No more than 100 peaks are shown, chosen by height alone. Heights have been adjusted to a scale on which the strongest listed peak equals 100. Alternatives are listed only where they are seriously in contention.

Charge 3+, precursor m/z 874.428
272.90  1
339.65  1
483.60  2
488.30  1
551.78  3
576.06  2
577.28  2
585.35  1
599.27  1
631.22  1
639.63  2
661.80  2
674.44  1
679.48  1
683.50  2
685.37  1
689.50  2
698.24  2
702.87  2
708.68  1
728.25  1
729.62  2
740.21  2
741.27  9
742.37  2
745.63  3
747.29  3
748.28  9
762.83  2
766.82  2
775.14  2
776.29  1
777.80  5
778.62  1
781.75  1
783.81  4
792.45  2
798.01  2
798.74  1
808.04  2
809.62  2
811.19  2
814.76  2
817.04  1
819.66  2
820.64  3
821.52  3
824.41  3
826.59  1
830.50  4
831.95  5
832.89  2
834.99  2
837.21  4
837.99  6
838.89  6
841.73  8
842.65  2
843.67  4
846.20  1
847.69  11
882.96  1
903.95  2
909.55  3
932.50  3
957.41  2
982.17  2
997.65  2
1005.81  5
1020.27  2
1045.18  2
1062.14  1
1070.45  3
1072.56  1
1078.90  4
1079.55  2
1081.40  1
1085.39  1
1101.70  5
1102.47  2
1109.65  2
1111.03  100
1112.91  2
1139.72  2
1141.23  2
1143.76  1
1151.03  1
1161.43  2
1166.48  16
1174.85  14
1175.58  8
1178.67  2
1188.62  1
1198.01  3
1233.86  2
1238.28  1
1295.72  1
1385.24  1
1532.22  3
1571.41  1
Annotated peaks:
y19 3+ or b6-NH3 741.27
y13 2+ 766.82
y14 2+ 824.41
y16 2+ 932.50
b8-NH3 957.41
y19 2+ 1111.03
y20-H2O 2+ or y20-NH3 2+ 1166.48
y20 2+ 1174.85
Suggested sequence: (+57.02)-NTQPIM(+15.99)DTDGSYFVYSKLNVQK
Posterior probability: 0.65
Other candidates: none in contention
Neutral mass: 2620.262 Da

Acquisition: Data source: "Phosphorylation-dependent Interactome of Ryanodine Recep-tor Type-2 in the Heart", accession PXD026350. Organism of origin: Mus musculus. Sample conditions: material: heart ventricle lysate. Enzyme used for proteolysis: trypsin. The spectra come from LTQ Orbitrap Discovery, and fragmentation was by CID. Expect fragment mass errors of up to 0.5 m/z.